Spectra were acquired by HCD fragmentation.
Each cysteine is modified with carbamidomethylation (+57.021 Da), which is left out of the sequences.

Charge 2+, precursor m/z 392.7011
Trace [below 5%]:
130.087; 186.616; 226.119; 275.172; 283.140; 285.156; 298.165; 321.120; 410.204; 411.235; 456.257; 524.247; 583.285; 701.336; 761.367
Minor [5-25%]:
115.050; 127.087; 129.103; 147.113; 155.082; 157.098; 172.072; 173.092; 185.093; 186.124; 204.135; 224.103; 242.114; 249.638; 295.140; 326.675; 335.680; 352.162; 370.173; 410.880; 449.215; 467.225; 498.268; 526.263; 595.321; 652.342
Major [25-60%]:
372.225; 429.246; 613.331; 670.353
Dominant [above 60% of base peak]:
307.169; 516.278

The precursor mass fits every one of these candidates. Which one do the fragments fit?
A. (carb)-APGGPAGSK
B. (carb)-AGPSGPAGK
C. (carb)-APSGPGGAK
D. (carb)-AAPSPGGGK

B; (carb)-AGPSGPAGK.

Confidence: 99%
Fragment assignments:
516.278	y6
307.169	y7^2
429.246	y5
670.353	y8
372.225	y4
613.331	y7
204.135	y2
127.087	int GP-CO
115.050	b1
498.268	y6-H2O
155.082	int GP
326.675	y8-H2O^2
335.680	y8^2
129.103	y1-H2O
224.103	int GPS-H2O
242.114	int GPS
249.638	y6-H2O^2
652.342	y8-H2O
157.098	int PS-CO
172.072	b2
185.093	int PS
147.113	y1
467.225	int PSGPAG
595.321	y7-H2O
186.124	y2-H2O
226.119	int GPA
275.172	y3
298.165	y7-H2O^2
130.087	y1-NH3
283.140	int GPAG
410.204	int PSGPA
186.616	y4^2